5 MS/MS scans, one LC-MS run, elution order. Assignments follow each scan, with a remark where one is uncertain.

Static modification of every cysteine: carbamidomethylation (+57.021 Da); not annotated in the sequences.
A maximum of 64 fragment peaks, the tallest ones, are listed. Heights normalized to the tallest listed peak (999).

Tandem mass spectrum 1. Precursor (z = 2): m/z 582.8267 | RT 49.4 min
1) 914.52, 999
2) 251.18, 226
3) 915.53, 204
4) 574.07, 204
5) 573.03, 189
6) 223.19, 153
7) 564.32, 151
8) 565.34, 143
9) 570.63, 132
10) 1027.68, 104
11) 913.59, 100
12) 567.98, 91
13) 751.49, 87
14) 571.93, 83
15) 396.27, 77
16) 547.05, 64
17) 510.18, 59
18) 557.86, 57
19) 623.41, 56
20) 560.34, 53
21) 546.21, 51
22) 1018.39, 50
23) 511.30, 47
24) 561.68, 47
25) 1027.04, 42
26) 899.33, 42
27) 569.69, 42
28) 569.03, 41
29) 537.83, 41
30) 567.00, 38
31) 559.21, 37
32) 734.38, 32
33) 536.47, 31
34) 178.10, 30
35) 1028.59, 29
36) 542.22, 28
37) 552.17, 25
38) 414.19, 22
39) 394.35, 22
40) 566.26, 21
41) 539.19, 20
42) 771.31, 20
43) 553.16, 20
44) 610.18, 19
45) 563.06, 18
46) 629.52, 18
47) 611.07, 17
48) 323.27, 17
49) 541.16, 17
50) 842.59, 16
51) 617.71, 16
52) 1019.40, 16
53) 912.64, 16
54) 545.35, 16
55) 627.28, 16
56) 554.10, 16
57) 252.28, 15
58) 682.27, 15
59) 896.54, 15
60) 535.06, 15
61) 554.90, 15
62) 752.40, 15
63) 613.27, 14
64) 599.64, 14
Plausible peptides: no reliable match
Measured neutral mass: 1163.639 Da

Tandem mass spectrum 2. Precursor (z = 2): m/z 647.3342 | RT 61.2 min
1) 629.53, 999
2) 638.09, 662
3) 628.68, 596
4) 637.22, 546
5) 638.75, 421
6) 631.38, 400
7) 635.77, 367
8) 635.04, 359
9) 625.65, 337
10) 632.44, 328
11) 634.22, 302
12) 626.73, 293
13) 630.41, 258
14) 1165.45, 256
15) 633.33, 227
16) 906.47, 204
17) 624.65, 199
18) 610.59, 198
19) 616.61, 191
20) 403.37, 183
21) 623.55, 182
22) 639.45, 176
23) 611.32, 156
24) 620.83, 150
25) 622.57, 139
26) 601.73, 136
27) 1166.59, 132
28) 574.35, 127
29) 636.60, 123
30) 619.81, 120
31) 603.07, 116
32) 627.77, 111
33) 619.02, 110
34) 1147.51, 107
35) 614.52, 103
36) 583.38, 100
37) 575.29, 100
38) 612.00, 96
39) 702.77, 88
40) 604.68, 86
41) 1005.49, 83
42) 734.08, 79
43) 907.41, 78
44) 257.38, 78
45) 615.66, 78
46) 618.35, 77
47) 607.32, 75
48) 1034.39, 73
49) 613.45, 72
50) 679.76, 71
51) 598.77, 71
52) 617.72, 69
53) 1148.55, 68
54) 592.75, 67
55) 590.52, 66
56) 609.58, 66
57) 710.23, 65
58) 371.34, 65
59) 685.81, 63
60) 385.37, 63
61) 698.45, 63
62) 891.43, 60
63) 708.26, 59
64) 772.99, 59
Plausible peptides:
#1 KCNFQIDQIK - 99%
Modifications: only the fixed ones; Organism: Saccharomyces cerevisiae; Measured neutral mass: 1292.654 Da
What each peak is: 371.34: y3-17, 385.37: b3-18, 403.37: b3, 574.35: b9^2+ or y9-18^2+, 583.38: y9^2+, 616.61: y5, 617.72: y5 M+1, 638.09: parent-18^2+, 891.43: y7, 906.47: b7, 907.41: b7 M+1, 1005.49: y8, 1034.39: b8, 1165.45: y9, 1166.59: y9 M+1

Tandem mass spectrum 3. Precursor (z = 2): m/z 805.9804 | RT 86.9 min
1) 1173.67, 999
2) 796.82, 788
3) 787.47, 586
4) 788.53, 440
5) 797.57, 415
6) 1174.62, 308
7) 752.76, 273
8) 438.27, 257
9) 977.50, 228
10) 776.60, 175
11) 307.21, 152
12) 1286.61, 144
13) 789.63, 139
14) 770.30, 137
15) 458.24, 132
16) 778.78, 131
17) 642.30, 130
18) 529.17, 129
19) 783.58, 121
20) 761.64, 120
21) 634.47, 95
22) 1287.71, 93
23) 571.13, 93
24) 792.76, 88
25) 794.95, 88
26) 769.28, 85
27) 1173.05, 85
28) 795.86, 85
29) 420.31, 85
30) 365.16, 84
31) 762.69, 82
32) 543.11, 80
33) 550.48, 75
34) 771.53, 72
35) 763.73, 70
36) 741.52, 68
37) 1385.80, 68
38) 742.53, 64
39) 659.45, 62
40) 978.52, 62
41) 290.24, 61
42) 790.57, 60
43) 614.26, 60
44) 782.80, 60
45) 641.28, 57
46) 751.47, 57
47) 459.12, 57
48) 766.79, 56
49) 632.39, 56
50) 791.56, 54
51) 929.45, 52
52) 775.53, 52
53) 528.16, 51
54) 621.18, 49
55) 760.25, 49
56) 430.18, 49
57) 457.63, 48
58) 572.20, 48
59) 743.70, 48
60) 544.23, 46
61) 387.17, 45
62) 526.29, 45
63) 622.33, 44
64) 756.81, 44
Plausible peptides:
#1 KPVIPVPAGYEILSK - 99%
Modifications: none; Organism: Saccharomyces cerevisiae; Measured neutral mass: 1609.946 Da
What each peak is: 307.21: b3-18, 420.31: b4-18, 438.27: b4, 634.47: b6, 796.82: parent-18^2+, 977.50: y9, 978.52: y9 M+1, 1173.67: y11, 1174.62: y11 M+1, 1286.61: y12, 1287.71: y12 M+1, 1385.80: y13

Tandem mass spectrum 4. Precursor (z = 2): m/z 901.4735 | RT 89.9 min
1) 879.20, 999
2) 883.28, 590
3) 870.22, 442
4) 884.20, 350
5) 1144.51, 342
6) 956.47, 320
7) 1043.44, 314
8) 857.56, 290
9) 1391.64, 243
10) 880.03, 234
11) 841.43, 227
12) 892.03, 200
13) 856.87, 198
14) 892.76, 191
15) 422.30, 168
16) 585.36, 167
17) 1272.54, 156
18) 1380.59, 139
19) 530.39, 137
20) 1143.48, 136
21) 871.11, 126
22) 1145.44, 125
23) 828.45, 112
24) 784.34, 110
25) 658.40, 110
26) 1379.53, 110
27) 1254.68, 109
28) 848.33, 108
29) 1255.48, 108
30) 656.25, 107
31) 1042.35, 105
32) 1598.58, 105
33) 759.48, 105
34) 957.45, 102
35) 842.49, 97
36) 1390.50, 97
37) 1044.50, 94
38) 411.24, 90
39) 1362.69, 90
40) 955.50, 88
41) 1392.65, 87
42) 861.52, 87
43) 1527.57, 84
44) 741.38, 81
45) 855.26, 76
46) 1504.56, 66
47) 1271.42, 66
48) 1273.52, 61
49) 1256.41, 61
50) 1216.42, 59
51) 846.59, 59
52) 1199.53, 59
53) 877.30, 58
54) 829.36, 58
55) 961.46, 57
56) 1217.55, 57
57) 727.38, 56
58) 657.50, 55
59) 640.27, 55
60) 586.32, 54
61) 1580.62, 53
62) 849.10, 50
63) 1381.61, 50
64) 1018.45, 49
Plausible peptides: unidentified
Measured neutral mass: 1800.932 Da

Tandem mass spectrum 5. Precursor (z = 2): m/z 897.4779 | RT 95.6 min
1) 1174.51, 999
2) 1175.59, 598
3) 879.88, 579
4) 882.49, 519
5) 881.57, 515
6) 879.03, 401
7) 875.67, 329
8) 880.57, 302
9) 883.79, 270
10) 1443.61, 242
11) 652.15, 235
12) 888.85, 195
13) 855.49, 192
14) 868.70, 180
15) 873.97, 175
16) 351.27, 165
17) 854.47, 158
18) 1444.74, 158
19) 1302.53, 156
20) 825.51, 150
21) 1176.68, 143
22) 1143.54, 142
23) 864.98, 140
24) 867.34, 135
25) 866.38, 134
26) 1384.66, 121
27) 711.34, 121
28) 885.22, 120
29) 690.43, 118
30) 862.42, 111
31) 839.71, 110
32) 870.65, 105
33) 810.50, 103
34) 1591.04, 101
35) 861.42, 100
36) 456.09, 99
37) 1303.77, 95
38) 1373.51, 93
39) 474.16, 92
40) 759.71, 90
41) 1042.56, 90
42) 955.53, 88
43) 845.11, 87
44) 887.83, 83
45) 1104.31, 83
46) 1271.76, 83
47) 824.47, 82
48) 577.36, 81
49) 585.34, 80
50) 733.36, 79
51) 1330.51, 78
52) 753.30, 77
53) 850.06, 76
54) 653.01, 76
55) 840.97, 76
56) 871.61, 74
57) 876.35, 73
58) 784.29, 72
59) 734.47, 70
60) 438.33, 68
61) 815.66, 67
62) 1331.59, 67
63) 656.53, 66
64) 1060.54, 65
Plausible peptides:
#1 SSTSEKPCNILLIFGK - 99%
Modifications: only the fixed ones; Organism: Saccharomyces cerevisiae; Measured neutral mass: 1792.941 Da
What each peak is: 351.27: y3, 474.16: b5-18, 577.36: y5, 690.43: y6, 759.71: y13^2+, 810.50: y14^2+, 824.47: b15^2+, 1060.54: y9-17, 1104.31: b10, 1174.51: y10, 1175.59: y10 M+1, 1302.53: y11, 1330.51: b12, 1331.59: b12 M+1, 1443.61: b13, 1444.74: b13 M+1

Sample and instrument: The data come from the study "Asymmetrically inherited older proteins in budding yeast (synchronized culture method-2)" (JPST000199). The biological material was derived from Saccharomyces cerevisiae. Sample details: run type: fraction series; material: mother cells; time: one synchronized cell cycle from virgin G1 cells; fraction: 21. Proteolytic enzyme: trypsin. Data acquired on LTQ Orbitrap. MS2 resolution: low (0.5 m/z tolerance).